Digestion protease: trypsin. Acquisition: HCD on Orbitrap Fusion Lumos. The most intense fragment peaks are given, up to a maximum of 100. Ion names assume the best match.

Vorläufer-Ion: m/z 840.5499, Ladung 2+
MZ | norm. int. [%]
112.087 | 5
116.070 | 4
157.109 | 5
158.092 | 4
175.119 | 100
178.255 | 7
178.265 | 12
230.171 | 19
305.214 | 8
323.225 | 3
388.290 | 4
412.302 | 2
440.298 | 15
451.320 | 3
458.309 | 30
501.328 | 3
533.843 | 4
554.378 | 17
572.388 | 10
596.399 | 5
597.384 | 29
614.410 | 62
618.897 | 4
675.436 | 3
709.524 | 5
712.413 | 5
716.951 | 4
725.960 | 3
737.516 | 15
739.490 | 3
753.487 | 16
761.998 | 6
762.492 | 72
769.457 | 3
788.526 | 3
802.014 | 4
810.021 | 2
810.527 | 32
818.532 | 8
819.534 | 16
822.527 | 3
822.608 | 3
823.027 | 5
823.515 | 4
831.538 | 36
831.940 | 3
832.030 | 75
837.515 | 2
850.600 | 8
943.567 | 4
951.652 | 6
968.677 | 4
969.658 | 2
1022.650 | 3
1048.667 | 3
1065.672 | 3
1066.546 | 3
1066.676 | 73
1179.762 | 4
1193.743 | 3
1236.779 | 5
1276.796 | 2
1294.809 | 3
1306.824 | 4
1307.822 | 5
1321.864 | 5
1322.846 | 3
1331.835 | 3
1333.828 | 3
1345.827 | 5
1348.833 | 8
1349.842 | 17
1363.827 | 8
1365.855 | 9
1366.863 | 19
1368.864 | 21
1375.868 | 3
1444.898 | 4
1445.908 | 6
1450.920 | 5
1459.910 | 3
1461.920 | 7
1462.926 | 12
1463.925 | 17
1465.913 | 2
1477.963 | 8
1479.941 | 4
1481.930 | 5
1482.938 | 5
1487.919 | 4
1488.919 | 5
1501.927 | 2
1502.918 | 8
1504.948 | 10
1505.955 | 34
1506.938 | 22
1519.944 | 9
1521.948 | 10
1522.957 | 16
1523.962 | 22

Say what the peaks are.
112.087 is immonium R-NH3, 157.109 is y(1)-H2O, 158.092 is y(1)-NH3, 175.119 is y(1), 305.214 is whole tag, 440.298 is internal-IGIR, 501.328 is y(4), 533.843 is b(4)²⁺, 597.384 is y(5)-NH3, 614.410 is y(5), 618.897 is b(6)²⁺, 675.436 is b(7)²⁺, 709.524 is a(1), 712.413 is y(6)-NH3, 737.516 is b(1), 753.487 is b(8)²⁺, 822.608 is a(2), 831.538 is prec-H2O²⁺, 832.030 is prec-NH3²⁺, 850.600 is b(2), 943.567 is y(8), 951.652 is b(3), 1048.667 is b(4)-H2O, 1066.676 is b(4), 1179.762 is b(5), 1236.779 is b(6), 1477.963 is a(8), 1505.955 is b(8)

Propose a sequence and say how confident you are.
- (tmtpro)-K(tmtpro)LTDIGIRR - high

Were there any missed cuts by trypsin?
Missed cleavage count: 2; located after K1 and R8.

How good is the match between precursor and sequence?
Since the calculated m/z is 840.5424, the error works out to +8.9 ppm.

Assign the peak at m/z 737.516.
The signal at m/z 737.516 is annotated b(1): the first residue (K), charge 1+.